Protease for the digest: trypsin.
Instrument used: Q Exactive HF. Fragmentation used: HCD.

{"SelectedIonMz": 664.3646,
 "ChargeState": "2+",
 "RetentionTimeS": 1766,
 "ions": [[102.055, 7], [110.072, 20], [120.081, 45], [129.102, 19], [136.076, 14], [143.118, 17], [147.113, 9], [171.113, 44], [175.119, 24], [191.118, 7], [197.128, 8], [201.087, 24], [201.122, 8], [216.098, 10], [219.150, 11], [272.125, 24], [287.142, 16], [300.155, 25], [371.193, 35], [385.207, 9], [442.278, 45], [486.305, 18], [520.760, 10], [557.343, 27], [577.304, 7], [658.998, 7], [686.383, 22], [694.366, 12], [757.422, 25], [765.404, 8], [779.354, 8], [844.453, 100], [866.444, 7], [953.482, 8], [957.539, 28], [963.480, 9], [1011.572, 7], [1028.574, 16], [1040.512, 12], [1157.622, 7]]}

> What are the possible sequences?
- VAEAISAEAPTIR (99%)

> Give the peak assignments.
y1 at 175.119, y4 at 486.305, y5 at 557.343, y6 at 686.383, y7 at 757.422, y8 at 844.453, y9 at 957.539, y10 at 1028.574, y11 at 1157.622, b2 at 171.113, b3 at 300.155, b4 at 371.193, a2 at 143.118, internal-AE at 201.087, internal-IS at 201.122, internal-AEA at 272.125, internal-AEAI at 385.207, Imm-E at 102.055

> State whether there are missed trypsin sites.
None were missed.